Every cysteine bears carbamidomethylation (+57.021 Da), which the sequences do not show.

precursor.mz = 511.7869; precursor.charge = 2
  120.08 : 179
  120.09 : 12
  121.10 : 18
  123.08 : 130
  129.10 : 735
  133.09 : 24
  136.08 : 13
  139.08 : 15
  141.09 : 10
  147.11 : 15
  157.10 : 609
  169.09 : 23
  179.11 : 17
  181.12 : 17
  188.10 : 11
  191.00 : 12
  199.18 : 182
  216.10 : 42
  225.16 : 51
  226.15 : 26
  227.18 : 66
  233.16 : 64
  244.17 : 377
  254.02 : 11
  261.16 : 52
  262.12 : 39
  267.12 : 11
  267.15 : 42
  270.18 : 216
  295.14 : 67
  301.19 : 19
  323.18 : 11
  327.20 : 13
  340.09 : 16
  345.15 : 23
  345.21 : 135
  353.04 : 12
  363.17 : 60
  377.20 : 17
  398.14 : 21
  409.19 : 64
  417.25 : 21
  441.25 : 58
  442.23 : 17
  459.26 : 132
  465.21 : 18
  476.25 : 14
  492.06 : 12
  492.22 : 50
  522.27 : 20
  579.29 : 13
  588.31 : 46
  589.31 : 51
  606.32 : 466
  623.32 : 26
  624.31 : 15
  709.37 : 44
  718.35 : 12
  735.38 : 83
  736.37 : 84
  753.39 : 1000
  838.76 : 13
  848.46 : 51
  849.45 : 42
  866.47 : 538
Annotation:
* 147.11 = y1 +K
* 244.17 = y2 +P
* 345.21 = y3 +T
* 459.26 = y4 +N
* 606.32 = y5 +F
* 753.39 = y6 +F
* 377.20 = y6^2
* 866.47 = y7 +L
* 157.10 = b1 +(+43.01)-I
* 270.18 = b2 +L
* 417.25 = b3 +F
* 226.15 = y2-18
* 327.20 = y3-18
* 441.25 = y4-18
* 442.23 = y4-17
* 588.31 = y5-18
* 735.38 = y6-18
* 848.46 = y7-18
* 849.45 = y7-17
* 129.10 = a1
* 188.10 = internal NT-28
* 216.10 = internal NT
* 233.16 = internal LF-28
* 261.16 = internal LF
* 262.12 = internal FN
* 267.15 = internal FF-28
* 295.14 = internal FF
* 345.15 = internal FNT-18
* 363.17 = internal FNT
* 409.19 = internal FFN
* 522.27 = internal LFFN
* 120.08 = immonium F
Top candidate: (+43.01)-ILFFNTPK
Confidence in the match: 99%
Next best: -
PTMs: carbamylation on the N-terminus; Theoretical neutral mass: 1021.5597 Da; Precursor error: -0.4 ppm; Explained intensity: 83%; Backbone bonds with an ion: 7 of 7; From protein: 26S proteasome non-ATPase regulatory subunit 8 (PSMD8, P48556); Neutral mass: 1021.559 Da; Residues whose order the peaks leave open: none

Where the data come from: The sample originates from Homo sapiens. Sample conditions: run type: fraction series; strain: HEK293; material: cells; fraction: 08. Protease used: trypsin. The fragmentation method was HCD.